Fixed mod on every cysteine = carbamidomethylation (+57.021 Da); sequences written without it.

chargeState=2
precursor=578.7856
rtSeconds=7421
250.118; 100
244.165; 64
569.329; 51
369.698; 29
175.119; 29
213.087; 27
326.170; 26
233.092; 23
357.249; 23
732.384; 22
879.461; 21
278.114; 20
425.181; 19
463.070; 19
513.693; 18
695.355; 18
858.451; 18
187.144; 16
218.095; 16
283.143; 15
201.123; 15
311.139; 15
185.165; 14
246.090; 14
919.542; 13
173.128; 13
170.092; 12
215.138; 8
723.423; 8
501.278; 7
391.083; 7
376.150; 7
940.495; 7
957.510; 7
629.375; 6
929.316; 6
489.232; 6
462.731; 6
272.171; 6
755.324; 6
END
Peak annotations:
| m/z | ion |
|---|---|
| 250.12 | a_2+ |
| 244.17 | y_2+ |
| 569.33 | y_5+ |
| 213.09 | internal PD |
| 326.17 | internal PDL |
| 357.25 | y_3+ |
| 732.38 | y_6+ |
| 879.46 | y_7+ |
| 278.11 | b_2+ |
| 425.18 | b_3+ |
| 283.14 | internal YF-CO |
| 311.14 | internal YF |
| 376.15 | internal YPD |
| 489.23 | internal YPDL |
Hits:
- NYFYPDLPK | near certain
Theoretical neutral mass: 1155.5601 Da; Source protein: Aspartyl/glutamyl-tRNA(Asn/Gln) amidotransferase subunit B (gatB, Q9HVT7); Position in protein: 80-88; Protein's organism: Pseudomonas aeruginosa; Neutral mass: 1155.557 Da; Stretches of unproven order: N1-Y2, P5-D6, P8-K9

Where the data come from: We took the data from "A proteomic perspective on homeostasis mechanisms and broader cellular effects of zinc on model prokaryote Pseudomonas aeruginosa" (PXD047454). Derived from Pseudomonas aeruginosa PAO1. Sample details: material: cells; medium: M9 minimal medium; time: 16 h (mid-log phase). Proteins were proteolysed with trypsin. Spectra from Q Exactive.